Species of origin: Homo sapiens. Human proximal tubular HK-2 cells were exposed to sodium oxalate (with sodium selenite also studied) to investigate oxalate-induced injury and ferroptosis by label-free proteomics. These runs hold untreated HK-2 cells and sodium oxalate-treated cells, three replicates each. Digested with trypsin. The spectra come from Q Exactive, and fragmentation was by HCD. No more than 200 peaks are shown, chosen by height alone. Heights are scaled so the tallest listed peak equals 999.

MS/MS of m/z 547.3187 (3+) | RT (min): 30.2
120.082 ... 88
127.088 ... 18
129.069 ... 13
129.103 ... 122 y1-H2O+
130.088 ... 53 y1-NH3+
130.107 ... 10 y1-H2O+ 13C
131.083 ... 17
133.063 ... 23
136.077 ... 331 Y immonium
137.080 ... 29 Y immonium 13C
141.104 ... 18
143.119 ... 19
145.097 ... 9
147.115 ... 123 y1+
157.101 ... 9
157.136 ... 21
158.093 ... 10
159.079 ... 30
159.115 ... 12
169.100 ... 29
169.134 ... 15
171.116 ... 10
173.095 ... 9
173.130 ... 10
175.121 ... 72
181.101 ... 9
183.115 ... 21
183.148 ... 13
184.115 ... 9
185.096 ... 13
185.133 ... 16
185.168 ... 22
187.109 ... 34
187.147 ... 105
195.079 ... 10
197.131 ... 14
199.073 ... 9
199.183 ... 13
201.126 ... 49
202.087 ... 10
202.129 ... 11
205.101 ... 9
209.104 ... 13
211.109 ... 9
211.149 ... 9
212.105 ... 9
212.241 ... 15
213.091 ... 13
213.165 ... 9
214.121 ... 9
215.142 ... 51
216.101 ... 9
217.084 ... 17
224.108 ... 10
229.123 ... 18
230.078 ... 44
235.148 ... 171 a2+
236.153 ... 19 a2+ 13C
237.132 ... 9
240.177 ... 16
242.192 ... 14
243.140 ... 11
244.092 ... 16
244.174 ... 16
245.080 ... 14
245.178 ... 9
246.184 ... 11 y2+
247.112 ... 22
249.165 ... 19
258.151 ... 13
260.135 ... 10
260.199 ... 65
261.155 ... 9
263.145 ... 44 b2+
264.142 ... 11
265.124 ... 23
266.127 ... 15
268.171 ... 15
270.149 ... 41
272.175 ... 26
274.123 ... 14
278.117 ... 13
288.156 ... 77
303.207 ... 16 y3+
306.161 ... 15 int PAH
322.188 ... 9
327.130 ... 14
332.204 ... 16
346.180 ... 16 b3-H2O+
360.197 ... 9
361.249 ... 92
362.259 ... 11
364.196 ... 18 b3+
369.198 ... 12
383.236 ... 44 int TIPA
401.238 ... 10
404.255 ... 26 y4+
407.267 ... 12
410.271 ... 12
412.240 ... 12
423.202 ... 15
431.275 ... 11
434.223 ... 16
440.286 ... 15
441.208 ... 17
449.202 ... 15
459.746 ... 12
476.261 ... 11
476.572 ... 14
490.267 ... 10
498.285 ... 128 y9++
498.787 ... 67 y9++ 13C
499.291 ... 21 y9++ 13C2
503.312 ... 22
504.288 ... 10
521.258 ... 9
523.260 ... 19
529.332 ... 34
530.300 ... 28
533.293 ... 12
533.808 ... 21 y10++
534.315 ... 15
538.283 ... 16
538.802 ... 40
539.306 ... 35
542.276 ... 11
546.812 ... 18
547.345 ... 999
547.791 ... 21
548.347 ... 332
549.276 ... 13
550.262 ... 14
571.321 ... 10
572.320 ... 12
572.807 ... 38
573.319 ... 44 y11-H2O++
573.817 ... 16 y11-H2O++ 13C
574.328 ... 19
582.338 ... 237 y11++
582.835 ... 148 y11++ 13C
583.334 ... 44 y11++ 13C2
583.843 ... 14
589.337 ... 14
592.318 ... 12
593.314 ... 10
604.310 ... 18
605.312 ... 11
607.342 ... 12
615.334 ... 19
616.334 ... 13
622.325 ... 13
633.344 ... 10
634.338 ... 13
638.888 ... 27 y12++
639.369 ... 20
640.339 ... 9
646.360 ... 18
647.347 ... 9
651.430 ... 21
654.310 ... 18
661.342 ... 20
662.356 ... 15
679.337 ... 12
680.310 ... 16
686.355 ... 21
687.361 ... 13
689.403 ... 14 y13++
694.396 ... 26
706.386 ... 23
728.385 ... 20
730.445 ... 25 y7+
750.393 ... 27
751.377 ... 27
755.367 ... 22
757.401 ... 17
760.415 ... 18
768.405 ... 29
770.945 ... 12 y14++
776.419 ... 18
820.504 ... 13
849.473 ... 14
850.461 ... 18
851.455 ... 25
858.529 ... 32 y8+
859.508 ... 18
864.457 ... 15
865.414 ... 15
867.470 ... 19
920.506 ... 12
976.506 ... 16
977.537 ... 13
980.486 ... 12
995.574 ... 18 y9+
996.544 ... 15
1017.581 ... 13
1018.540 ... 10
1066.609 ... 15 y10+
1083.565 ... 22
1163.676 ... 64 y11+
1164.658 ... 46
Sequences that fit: {"VYTIPAHQNLVTGVK": "99%"}
Elemental formula: C75H122N20O21
Error: +15.2 ppm
Matched intensity: 31%
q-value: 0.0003
Observed mass: 1638.934 Da
Peptide ends: one end was not made by the enzyme
Stretches of unproven order: N9-V11